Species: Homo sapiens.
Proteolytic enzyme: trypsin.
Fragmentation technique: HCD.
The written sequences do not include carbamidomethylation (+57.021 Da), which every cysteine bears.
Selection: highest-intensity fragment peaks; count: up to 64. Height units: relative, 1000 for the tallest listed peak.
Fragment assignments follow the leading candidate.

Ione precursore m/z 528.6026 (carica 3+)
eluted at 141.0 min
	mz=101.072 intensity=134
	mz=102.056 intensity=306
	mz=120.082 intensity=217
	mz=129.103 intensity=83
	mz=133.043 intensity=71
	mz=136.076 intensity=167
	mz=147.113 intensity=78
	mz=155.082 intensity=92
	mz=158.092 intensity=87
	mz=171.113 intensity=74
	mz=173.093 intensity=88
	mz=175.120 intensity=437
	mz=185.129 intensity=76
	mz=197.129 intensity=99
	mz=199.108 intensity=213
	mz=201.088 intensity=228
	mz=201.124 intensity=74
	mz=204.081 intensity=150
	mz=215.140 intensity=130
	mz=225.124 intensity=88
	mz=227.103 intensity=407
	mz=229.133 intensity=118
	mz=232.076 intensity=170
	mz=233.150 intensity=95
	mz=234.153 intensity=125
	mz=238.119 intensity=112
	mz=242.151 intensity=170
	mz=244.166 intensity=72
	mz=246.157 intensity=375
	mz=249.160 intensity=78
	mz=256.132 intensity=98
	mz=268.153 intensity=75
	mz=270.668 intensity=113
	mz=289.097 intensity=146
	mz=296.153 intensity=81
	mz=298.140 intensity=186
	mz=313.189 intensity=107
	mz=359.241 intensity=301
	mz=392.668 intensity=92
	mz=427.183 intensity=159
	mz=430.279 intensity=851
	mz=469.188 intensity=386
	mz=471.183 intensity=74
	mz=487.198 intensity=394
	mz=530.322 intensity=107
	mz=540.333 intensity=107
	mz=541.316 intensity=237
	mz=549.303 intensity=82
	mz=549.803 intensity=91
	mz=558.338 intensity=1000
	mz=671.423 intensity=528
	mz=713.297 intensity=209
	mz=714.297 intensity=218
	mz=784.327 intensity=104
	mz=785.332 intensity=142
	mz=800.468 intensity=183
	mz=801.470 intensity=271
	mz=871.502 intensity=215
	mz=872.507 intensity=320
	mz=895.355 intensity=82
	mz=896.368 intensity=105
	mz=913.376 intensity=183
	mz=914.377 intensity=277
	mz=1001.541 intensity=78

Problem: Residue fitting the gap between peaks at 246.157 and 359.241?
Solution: Observed difference: 113.084. Matching residue: leucine or isoleucine (L/I). Residue mass: 113.084.

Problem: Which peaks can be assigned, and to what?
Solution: 101.072 immonium Q | 102.056 immonium E | 133.043 a1 | 155.082 internal GP | 158.092 y1-NH3 | 171.113 internal PT-CO | 173.093 internal EA-CO | 175.120 y1 | 185.129 internal AL | 199.108 internal PT | 201.088 internal EA | 204.081 a2 | 227.103 internal PE | 229.133 y2-NH3 | 232.076 b2 | 238.119 internal GPT-H2O | 242.151 internal LQ | 246.157 y2 | 256.132 internal GPT | 289.097 b3 | 298.140 internal PEA | 313.189 internal LQA | 359.241 y3 | 427.183 internal PEAE | 430.279 y4 | 469.188 b5-H2O | 487.198 b5 | 541.316 y5-NH3 | 549.303 y10++ | 549.803 y10++ 13C | 558.338 y5 | 671.423 y6 | 713.297 b7 | 784.327 b8 | 800.468 y7 | 871.502 y8 | 913.376 b9

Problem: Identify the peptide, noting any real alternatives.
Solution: CAGPTPEAELQALAR (99%)

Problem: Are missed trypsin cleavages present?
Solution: None.